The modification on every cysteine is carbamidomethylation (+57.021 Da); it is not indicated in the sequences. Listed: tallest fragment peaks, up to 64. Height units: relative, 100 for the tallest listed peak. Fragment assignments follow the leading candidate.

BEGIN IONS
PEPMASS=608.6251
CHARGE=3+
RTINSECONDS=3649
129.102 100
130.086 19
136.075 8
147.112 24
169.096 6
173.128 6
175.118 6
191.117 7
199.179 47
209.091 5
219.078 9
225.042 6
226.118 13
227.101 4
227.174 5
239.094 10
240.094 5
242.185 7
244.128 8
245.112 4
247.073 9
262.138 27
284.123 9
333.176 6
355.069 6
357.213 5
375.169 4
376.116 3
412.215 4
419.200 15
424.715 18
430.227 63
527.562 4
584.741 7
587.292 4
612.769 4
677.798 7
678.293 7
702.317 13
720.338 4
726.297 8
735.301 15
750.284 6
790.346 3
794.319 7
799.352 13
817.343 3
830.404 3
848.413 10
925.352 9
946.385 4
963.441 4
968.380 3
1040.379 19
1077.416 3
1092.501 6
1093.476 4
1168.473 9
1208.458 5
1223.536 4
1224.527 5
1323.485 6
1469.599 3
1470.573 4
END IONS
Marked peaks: 129.10 is y1-H2O, 130.09 is y1-NH3, 147.11 is y1, 169.10 is internal PA, 199.18 is a2, 219.08 is internal DM-CO, 227.17 is b2, 242.19 is internal LK, 244.13 is y2-H2O, 245.11 is y2-NH3, 247.07 is internal DM, 262.14 is y2, 284.12 is internal DPA, 333.18 is y3, 357.21 is internal LKD, 375.17 is internal KDM, 376.12 is internal MED, 412.22 is y4-H2O, 419.20 is internal DFR, 424.72 is y7^2+, 430.23 is y4, 677.80 is y11^2+, 726.30 is y12-H2O^2+, 735.30 is y12^2+, 790.35 is y13-H2O^2+, 799.35 is y13^2+, 830.40 is y7-H2O, 848.41 is y7, 963.44 is y8, 1092.50 is y9, 1223.54 is y10, 1469.60 is y12
Putative peptide: LLKDMMEDFRDPADK (0.99)
Mods: none
Bonds covered: 11 of 14
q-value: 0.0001
Protein: Phosphate transport regulator (NITMOv2_0712, A0A0K2G864)
Organism: Nitrospira moscoviensis
Precursor neutral mass: 1822.853 Da
Order not fixed by the main ion series: F9-D11

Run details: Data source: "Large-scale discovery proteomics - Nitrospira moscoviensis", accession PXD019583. Organism: Nitrospira moscoviensis. Experimental condition: run type: fraction series; strain: M-1; genome: NZ_CP011801.1; material: cells; medium: NOB mineral salts medium with nitrite; setting: membrane bioreactor, steady state; extract: soluble protein fraction, high pH reversed-phase fractionated; fraction: high pH fraction 4. Digested with trypsin. MS used: Q Exactive.